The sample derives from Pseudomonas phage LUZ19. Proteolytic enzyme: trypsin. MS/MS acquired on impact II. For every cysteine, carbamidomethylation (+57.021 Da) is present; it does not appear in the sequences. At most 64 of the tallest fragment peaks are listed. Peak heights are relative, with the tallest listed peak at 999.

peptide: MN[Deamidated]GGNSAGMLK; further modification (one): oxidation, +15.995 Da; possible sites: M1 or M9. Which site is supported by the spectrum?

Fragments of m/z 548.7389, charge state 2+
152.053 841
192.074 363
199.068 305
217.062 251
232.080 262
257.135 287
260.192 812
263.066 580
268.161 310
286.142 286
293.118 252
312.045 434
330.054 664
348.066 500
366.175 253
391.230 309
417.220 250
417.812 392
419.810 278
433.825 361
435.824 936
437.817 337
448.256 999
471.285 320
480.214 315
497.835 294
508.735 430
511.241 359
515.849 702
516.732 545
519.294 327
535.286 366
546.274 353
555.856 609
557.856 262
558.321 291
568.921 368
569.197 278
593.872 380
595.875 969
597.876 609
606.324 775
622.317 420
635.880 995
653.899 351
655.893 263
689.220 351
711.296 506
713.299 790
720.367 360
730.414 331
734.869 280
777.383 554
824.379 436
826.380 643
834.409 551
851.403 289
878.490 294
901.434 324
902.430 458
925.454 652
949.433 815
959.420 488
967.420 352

With the modification at M1, the peptide reads M[Oxidation]N[Deamidated]GGNSAGMLK. Putting the modification on M1 matches y4 at 448.256, y6 at 606.324 and y10 at 949.433; putting it on M9 does not.

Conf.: almost certain
Fragment ions: y2 at 260.19, b2 at 263.07, y3 at 391.23, y4 at 448.26, y5 at 519.29, y6 at 606.32, b8-NH3 at 689.22, y7 at 720.37, y8 at 777.38, y9 at 834.41, y10 at 949.43